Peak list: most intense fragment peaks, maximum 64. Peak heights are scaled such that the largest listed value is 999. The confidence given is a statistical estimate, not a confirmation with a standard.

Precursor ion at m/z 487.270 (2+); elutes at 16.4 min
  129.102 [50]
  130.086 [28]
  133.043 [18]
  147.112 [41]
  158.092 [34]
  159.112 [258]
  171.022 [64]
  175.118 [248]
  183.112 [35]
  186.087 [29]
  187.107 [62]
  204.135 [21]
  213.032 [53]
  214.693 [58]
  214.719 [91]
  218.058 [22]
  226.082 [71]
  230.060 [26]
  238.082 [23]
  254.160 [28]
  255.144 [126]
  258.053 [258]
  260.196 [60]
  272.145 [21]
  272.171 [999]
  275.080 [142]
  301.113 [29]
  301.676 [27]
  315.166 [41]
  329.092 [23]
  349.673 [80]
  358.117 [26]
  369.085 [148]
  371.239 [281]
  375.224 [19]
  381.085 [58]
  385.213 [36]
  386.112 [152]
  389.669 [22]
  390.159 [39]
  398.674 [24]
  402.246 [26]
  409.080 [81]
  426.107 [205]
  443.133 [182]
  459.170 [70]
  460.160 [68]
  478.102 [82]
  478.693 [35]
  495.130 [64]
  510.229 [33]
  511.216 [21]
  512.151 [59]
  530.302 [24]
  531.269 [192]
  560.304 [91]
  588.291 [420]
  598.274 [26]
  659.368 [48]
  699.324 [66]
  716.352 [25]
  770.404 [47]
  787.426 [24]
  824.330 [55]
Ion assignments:
159.112,a2
560.304,y5
187.107,b2
260.196,y2
129.102,y1-H2O
659.368,y6
770.404,y7-NH3
147.112,y1
315.166,b3
385.213,y7-H2O²⁺
130.086,y1-NH3
787.426,y7
272.145,y5-NH3²⁺
375.224,y3
Peptide matches: {"SVQVGQDLK": "90%"}
Share of listed intensity explained: 14% | Backbone bonds with an ion: 6 of 8 | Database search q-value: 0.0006 | Neutral mass: 972.525 Da | Termini: one end was not made by the enzyme

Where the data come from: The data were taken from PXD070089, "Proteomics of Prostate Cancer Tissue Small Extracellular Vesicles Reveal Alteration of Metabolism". Biological source: Mus musculus. sEVs isolated by ultracentrifugation with an iodixanol cushion; urea lysis, reduction and alkylation, acetone precipitation, trypsin digestion, C18 desalting; label-free LC-MS/MS on a Q Exactive HF. Conditions of this sample: material: prostate tissue small extracellular vesicles; extract: ultracentrifugation with iodixanol density cushion. The proteins were cleaved with trypsin. Instrument: Q Exactive HF, HCD.